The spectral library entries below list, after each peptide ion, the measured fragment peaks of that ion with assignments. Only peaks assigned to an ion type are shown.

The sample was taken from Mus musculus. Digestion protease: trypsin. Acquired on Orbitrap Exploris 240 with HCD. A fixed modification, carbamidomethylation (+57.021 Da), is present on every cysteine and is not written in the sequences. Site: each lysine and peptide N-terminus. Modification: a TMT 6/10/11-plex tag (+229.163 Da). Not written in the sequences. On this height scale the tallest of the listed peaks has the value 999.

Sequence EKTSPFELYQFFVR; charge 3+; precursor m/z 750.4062
m=120.08 h=745 F immonium / m=136.07 h=508 Y immonium / m=175.12 h=859 y1 / m=230.17 h=718 whole tag / m=292.12 h=194 YQ internal / m=331.21 h=155 a1 / m=359.21 h=247 b1 / m=409.26 h=175 b3^2 /
m=452.77 h=437 b4^2 / m=568.32 h=199 y4 / m=574.83 h=276 b6^2 / m=639.35 h=999 b7^2 / m=695.89 h=613 b8^2 / m=696.40 h=810 b8^2 13C / m=859.43 h=403 y6 / m=860.43 h=422 y6 13C /
m=972.51 h=380 y7 / m=973.52 h=460 y7 13C / m=1101.55 h=256 y8 / m=1102.55 h=328 y8 13C / m=1345.66 h=260 y10
Probability correct: 99%

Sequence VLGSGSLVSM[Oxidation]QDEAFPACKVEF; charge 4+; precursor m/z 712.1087
m=120.08 h=999 F immonium / m=141.10 h=137 PA-CO internal / m=166.08 h=137 y1 / m=169.09 h=115 PA internal / m=230.17 h=400 whole tag / m=235.07 h=174 SM[Oxidation] internal / m=277.11 h=163 y2-H2O / m=329.23 h=135 b1 /
m=442.32 h=118 b2 / m=478.15 h=143 SM[Oxidation]QD internal / m=499.34 h=106 b3 / m=518.29 h=90 CK internal / m=540.28 h=108 y7^2 / m=586.37 h=158 b4 / m=643.39 h=225 b5 / m=686.37 h=270 PACK internal /
m=730.42 h=860 b6 / m=751.44 h=131 y4 / m=785.44 h=145 PACKV internal / m=815.51 h=147 a7 / m=825.49 h=149 b7-H2O / m=843.50 h=791 b7 / m=911.47 h=246 y5 / m=914.48 h=195 PACKVE internal /
m=942.57 h=730 b8 / m=982.51 h=139 y6 / m=1029.60 h=159 b9 / m=1079.56 h=448 y7
Probability correct: 99%

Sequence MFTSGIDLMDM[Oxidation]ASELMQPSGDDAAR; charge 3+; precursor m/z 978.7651
m=120.08 h=150 F immonium / m=175.12 h=242 y1 / m=229.11 h=83 ID internal / m=230.17 h=307 whole tag / m=263.07 h=163 DM[Oxidation] internal / m=317.19 h=253 y3 / m=432.21 h=182 y4 / m=508.27 h=137 b2 /
m=609.32 h=94 b3 / m=691.29 h=100 y7 / m=696.35 h=145 b4 / m=753.37 h=308 b5 / m=788.34 h=999 y8 / m=838.46 h=84 a6 / m=866.45 h=289 b6 / m=899.37 h=154 y9-NH3 /
m=916.40 h=145 y9 / m=981.47 h=855 b7 / m=1047.43 h=289 y10 / m=1094.56 h=321 b8 / m=1160.52 h=79 y11 / m=1225.60 h=170 b9 / m=1226.59 h=199 b9 13C / m=1340.62 h=134 b10
Probability correct: 98%